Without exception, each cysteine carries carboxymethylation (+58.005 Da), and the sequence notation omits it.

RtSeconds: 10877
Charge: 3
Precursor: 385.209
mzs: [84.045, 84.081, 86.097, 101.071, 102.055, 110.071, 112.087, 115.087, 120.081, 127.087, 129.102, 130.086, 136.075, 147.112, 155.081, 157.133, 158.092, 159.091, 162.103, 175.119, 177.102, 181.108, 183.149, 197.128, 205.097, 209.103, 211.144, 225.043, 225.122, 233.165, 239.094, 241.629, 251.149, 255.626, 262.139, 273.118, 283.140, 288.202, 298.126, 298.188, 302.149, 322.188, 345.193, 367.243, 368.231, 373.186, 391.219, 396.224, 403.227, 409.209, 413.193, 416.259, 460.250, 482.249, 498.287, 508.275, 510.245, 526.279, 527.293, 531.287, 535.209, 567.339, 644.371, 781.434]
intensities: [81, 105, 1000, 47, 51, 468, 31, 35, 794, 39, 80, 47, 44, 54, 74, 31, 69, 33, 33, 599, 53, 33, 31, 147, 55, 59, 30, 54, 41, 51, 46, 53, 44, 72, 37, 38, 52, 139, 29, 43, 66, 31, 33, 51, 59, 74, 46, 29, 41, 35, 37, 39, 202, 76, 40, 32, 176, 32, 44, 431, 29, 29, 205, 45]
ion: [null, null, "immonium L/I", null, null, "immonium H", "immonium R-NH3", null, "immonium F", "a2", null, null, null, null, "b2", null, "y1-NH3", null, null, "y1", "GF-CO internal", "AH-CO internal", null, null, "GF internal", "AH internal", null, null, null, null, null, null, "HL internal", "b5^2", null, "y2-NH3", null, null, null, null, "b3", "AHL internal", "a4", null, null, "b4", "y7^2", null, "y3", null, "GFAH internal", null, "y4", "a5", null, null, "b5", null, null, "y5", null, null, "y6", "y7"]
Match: PGFAHLAGLDR (very high, 99%)
Modified residues: none
Calculated mass: 1152.6040 Da
Share of listed intensity explained: 73%
Bond coverage: 8 of 10
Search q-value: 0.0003
Protein: NADH dehydrogenase [ubiquinone] iron-sulfur protein 2, mitochondrial (NDUFS2, F7D5V5)
Taxon: Callithrix jacchus
Observed mass: 1152.605 Da

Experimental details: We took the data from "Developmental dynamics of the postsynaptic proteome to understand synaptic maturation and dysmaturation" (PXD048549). Species listed for the study: Callithrix jacchus and Mus musculus. Experimental condition: health: normal; time: adult; extract: postsynaptic density fraction. The proteins underwent trypsin digestion. Precursors were fragmented using HCD; instrument: Q Exactive HF-X.